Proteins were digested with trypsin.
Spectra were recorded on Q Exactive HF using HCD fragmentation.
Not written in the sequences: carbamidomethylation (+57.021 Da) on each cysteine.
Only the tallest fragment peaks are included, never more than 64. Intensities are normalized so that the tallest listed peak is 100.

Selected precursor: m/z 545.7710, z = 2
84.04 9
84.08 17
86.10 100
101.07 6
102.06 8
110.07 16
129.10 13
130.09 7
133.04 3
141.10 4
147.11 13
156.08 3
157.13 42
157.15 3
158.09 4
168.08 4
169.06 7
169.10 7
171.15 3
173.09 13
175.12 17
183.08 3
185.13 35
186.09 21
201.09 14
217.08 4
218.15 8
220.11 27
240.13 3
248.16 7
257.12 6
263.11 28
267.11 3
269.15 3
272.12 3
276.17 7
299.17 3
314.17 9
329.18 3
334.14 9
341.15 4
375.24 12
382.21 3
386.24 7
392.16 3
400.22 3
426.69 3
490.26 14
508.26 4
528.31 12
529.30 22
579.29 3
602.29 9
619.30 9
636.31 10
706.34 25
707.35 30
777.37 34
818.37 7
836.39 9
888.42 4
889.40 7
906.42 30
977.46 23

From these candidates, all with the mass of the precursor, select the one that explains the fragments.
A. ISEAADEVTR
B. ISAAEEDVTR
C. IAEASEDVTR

IAEASEDVTR, listed as C.

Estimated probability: 99%
Fragment annotation: 175.12 (y1); 276.17 (y2); 375.24 (y3); 490.26 (y4); 619.30 (y5); 706.34 (y6); 777.37 (y7); 906.42 (y8); 977.46 (y9); 185.13 (b2); 314.17 (b3); 158.09 (y1-NH3); 888.42 (y8-H2O); 889.40 (y8-NH3); 157.13 (a2); 173.09 (internal AE-CO); 183.08 (internal AE-H2O); 201.09 (internal AE); 217.08 (internal SE); 272.12 (internal AEA); 84.04 (imm(E-H2O)); 86.10 (imm(L/I)); 102.06 (imm(E))